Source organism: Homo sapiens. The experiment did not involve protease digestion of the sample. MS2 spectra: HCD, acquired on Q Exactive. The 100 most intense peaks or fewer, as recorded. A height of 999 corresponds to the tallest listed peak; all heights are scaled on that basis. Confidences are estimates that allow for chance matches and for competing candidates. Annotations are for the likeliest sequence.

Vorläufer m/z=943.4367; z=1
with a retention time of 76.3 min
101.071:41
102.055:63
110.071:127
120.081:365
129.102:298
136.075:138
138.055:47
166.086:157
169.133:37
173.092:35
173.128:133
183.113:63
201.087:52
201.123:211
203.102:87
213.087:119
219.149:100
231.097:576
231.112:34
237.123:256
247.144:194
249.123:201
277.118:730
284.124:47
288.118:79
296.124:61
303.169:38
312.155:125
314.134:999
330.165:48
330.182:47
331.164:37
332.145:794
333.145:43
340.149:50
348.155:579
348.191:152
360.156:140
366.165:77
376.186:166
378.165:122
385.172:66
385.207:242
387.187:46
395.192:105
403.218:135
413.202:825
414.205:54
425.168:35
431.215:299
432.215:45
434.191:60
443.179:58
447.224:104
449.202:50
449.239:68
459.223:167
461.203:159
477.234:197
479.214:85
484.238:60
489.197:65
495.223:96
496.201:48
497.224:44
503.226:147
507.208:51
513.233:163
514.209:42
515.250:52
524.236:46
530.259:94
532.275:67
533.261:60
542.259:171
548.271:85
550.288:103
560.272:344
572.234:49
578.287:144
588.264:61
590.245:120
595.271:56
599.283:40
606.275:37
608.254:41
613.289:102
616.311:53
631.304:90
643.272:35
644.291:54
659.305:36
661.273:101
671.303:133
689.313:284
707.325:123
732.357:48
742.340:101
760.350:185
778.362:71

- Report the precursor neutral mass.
  The expression (m/z − 1.00728) × 1 evaluates to 942.429 Da.

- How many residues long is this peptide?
  8 residues long.

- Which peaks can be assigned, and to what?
  166.086 (y1 +F); 237.123 (y2 +A); 366.165 (y3 +E); 513.233 (y4 +F); 231.097 (b2 +TE); 332.145 (b3 +T); 431.215 (b4 +V); 578.287 (b5 +F); 707.325 (b6 +E); 778.362 (b7 +A); 348.155 (y3-H2O); 495.223 (y4-H2O); 413.202 (b4-H2O); 560.272 (b5-H2O); 689.313 (b6-H2O); 760.350 (b7-H2O); 203.102 (a2); 403.218 (a4); 550.288 (a5); 312.155 (int. ETV-H2O); 330.165 (int. ETV); 330.182 (int. TVF-H2O); 348.191 (int. TVF); 376.186 (int. VFE); 447.224 (int. VFEA); 477.234 (int. ETVF); 102.055 (Imm-E); 120.081 (Imm-F); 333.145 (b3 iso1); 414.205 (b4-H2O iso1); 432.215 (b4 iso1)

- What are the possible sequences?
  TETVFEAF
Reliability: confident

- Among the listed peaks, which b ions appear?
  b2, b3, b4, b5, b6 and b7.